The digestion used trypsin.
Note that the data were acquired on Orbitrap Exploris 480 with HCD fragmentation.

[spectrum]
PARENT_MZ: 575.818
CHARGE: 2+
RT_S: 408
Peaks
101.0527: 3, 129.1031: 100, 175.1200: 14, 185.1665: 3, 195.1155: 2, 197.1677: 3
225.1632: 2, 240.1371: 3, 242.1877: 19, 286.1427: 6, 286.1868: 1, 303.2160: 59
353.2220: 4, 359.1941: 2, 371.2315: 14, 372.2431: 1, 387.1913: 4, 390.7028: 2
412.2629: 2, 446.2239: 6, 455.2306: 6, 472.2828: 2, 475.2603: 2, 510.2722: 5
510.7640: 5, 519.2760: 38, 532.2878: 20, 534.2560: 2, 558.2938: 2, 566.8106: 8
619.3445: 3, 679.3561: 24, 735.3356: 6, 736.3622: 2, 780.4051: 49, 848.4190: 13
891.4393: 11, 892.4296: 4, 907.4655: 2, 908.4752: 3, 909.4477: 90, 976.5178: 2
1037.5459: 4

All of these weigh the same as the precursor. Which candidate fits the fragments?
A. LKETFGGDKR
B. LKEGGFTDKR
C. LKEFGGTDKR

A fits best. Counting the matched b and y ions gives 17 for A, 12 for B and 12 for C.

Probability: 0.99
Assigned peaks:
m/z 175.1200: y1
m/z 225.1632: b2-NH3
m/z 242.1877: b2
m/z 286.1868: y2-NH3
m/z 303.2160: y2
m/z 353.2220: b3-H2O
m/z 359.1941: int(KET)
m/z 371.2315: b3
m/z 390.7028: y7 2+
m/z 446.2239: y8-H2O 2+
m/z 455.2306: y8 2+
m/z 472.2828: b4
m/z 475.2603: y4
m/z 510.2722: y9-H2O 2+
m/z 510.7640: y9-NH3 2+
m/z 519.2760: y9 2+
m/z 532.2878: y5
m/z 566.8106: precursor-H2O 2+
m/z 619.3445: b5
m/z 679.3561: y6
m/z 780.4051: y7
m/z 848.4190: b8
m/z 891.4393: y8-H2O
m/z 892.4296: y8-NH3
m/z 909.4477: y8
m/z 976.5178: b9
m/z 1037.5459: y9